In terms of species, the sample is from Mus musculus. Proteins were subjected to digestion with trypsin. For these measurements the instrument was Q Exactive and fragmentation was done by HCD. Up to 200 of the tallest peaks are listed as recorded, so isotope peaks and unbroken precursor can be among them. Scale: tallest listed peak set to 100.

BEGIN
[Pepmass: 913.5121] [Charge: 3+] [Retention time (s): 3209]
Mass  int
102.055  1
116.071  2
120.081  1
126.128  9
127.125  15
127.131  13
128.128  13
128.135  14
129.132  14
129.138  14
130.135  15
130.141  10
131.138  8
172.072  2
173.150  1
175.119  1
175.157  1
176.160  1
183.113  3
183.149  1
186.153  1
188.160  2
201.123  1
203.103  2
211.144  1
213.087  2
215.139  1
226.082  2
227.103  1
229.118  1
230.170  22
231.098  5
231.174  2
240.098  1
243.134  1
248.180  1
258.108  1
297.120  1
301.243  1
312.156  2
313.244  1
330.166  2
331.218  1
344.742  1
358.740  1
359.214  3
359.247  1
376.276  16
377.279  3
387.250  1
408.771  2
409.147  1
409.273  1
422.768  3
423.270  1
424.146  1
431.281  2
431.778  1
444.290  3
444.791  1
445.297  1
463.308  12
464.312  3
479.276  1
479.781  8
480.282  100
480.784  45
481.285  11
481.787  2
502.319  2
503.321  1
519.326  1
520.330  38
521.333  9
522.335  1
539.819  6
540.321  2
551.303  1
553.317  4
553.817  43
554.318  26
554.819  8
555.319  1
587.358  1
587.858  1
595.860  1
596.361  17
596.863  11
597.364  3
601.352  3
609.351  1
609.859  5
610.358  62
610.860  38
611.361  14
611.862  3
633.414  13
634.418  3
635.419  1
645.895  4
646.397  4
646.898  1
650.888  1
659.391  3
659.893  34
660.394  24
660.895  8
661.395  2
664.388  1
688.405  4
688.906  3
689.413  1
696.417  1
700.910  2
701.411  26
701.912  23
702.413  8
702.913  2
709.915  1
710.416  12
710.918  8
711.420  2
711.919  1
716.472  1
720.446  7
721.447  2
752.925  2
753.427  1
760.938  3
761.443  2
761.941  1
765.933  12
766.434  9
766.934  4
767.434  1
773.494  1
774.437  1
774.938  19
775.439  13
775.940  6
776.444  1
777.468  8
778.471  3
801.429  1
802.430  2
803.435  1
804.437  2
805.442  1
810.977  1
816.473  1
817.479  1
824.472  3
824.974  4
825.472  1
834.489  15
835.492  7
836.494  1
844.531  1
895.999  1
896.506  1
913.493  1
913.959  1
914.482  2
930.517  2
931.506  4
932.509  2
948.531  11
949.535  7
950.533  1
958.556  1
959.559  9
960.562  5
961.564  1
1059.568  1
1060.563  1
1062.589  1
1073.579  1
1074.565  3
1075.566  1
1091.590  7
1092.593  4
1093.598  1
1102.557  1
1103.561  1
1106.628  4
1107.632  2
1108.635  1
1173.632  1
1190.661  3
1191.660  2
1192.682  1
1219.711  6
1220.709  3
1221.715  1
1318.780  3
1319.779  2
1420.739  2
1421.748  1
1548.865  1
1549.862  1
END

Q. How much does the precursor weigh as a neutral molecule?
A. The expression (m/z − 1.00728) × 3 evaluates to 2737.514 Da.

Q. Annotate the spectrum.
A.
376.276: y1
463.308: y2
520.330: y3
633.414: y4
720.446: y5
777.468: y6
834.489: y7
948.531: y8
1091.590: y9
1190.661: y10
1420.739: y12
359.214: b1
716.472: b2
358.740: b2++
773.494: b3
387.250: b3++
844.531: b4
422.768: b4++
959.559: b5
480.282: b5++
1106.628: b6
553.817: b6++
1219.711: b7
610.358: b7++
1318.780: b8
659.893: b8++
710.416: b9++
1548.865: b10
774.938: b10++
824.472: b11++
895.999: b12++
359.247: y1-NH3
445.297: y2-H2O
502.319: y3-H2O
816.473: y7-H2O
930.517: y8-H2O
931.506: y8-NH3
1073.579: y9-H2O
1074.565: y9-NH3
1173.632: y10-NH3
601.352: b7-H2O++
650.888: b8-H2O++
701.411: b9-H2O++
765.933: b10-H2O++
331.218: a1
172.072: int. NG
183.113: int. VT-H2O
201.123: int. VT
203.103: int. TE-CO
213.087: int. TE-H2O
215.139: int. VE[Methyl]-CO
229.118: int. EV
231.098: int. TE
240.098: int. E[Methyl]N-H2O
243.134: int. VE[Methyl]
258.108: int. E[Methyl]N
312.156: int. VTE-H2O
330.166: int. VTE
102.055: E immonium
120.081: F immonium
230.170: tag ion
126.128: reporter ion
127.125: reporter ion
127.131: reporter ion
128.128: reporter ion
128.135: reporter ion
129.132: reporter ion
129.138: reporter ion
130.135: reporter ion
130.141: reporter ion
131.138: reporter ion
231.174: tag ion M+1
377.279: y1 M+1
423.270: b4++ M+1
464.312: y2 M+1
480.784: b5++ M+1
481.285: b5++ M+2
481.787: b5++ M+3
503.321: y3-H2O M+1
521.333: y3 M+1
522.335: y3 M+2
554.318: b6++ M+1
554.819: b6++ M+2
555.319: b6++ M+3
610.860: b7++ M+1
611.361: b7++ M+2
611.862: b7++ M+3
634.418: y4 M+1
635.419: y4 M+2
660.394: b8++ M+1
660.895: b8++ M+2
661.395: b8++ M+3
701.912: b9-H2O++ M+1
702.413: b9-H2O++ M+2
702.913: b9-H2O++ M+3
710.918: b9++ M+1
711.420: b9++ M+2
711.919: b9++ M+3
721.447: y5 M+1
766.434: b10-H2O++ M+1
766.934: b10-H2O++ M+2
767.434: b10-H2O++ M+3
775.439: b10++ M+1
775.940: b10++ M+2
776.444: b10++ M+3
778.471: y6 M+1
817.479: y7-H2O M+1
824.974: b11++ M+1
825.472: b11++ M+2
835.492: y7 M+1
836.494: y7 M+2
896.506: b12++ M+1
932.509: y8-NH3 M+1
949.535: y8 M+1
950.533: y8 M+2
960.562: b5 M+1
961.564: b5 M+2
1075.566: y9-NH3 M+1
1092.593: y9 M+1
1093.598: y9 M+2
1107.632: b6 M+1
1108.635: b6 M+2
1191.660: y10 M+1
1220.709: b7 M+1
1221.715: b7 M+2
1319.779: b8 M+1
1421.748: y12 M+1
1549.862: b10 M+1

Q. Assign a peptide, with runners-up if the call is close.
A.
* [TMT6plex]-EK[TMT6plex]GADFLVTEVE[Methyl]NGGSLGSK[TMT6plex] (confidence 0.90)

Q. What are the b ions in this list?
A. b1, b2, b3, b4, b5, b6, b7, b8, b9, b10, b11 and b12.

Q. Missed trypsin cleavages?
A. 1, C-terminal to K2.

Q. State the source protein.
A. Pyruvate kinase PKM (Pkm, P52480), residues 187 to 206.